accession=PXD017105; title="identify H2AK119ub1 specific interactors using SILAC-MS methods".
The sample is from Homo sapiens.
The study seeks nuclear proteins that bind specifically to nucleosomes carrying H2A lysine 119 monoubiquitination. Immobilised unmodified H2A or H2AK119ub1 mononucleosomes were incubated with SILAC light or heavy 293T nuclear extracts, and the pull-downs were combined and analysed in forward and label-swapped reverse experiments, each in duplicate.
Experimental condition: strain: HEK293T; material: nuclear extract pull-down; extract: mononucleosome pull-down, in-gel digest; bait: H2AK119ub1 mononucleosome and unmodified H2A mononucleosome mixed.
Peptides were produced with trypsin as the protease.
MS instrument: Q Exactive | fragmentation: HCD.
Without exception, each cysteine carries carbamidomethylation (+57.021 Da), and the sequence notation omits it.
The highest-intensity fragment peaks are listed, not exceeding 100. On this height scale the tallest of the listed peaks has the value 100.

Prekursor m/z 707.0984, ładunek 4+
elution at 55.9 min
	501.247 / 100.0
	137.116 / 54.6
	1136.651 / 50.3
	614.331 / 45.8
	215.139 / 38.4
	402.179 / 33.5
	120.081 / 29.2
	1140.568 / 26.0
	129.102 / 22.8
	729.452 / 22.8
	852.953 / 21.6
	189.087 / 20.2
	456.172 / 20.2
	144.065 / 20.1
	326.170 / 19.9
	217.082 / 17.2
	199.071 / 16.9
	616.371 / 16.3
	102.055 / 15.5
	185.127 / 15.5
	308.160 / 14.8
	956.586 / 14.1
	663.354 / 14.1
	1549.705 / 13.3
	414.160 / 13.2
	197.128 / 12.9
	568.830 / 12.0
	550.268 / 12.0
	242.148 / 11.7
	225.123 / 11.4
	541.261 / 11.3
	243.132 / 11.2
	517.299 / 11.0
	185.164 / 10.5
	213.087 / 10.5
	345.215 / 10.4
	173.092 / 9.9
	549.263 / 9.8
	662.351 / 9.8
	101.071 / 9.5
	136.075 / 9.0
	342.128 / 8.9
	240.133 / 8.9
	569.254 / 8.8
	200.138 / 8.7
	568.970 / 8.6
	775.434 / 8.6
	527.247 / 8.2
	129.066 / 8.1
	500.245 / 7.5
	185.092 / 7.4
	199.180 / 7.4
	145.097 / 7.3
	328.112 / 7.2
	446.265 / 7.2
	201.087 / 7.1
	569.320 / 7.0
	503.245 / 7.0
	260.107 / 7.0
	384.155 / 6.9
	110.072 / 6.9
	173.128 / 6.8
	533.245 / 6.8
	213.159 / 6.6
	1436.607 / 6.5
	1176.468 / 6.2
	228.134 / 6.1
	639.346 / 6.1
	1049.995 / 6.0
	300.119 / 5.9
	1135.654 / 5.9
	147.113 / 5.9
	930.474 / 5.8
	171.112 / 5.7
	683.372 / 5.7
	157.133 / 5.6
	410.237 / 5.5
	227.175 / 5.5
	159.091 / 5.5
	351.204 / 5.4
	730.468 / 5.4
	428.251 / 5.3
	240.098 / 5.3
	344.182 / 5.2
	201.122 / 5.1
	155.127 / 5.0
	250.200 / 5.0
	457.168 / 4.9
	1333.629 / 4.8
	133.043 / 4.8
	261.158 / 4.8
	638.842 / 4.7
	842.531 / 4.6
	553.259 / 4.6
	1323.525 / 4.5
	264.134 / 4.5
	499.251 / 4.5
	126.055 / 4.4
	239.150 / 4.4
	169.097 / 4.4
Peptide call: DTEQYER(+10)EDFLIK(+8)PSDNLIVCGR(+10)
Probability: 99%
Mods: a heavy SILAC label on R7, a heavy SILAC label on K13 and a heavy SILAC label on R23
Formula: C102[13C]18H189N23[15N]10O42S
Calculated monoisotopic mass: 2824.3696 Da
Mass error: -1.8 ppm
Protein: Periodic tryptophan protein 1 homolog (PWP1, Q13610)
Residues: 134-156
Precursor neutral mass: 2824.364 Da
Stretches of unproven order: D1-T2, E3-D9, P14-N17
Interpreted peaks: {"501.247": "y4", "614.331": "y5", "402.179": "y3", "120.081": "Imm-F", "1140.568": "y10", "189.087": "a2", "456.172": "b4-H2O", "217.082": "b2", "199.071": "b2-H2O", "102.055": "Imm-E", "185.127": "y1", "1549.705": "b12", "414.160": "int(PSDN)", "242.148": "y2", "225.123": "y2-NH3", "101.071": "Imm-Q", "136.075": "Imm-Y", "527.247": "int(PSDNL)", "328.112": "b3-H2O", "1436.607": "b11", "1176.468": "b9", "639.346": "y11²⁺ isotope", "1049.995": "b17²⁺", "300.119": "int(PSD)", "133.043": "Imm-C(cam)", "638.842": "y11²⁺", "1323.525": "b10"}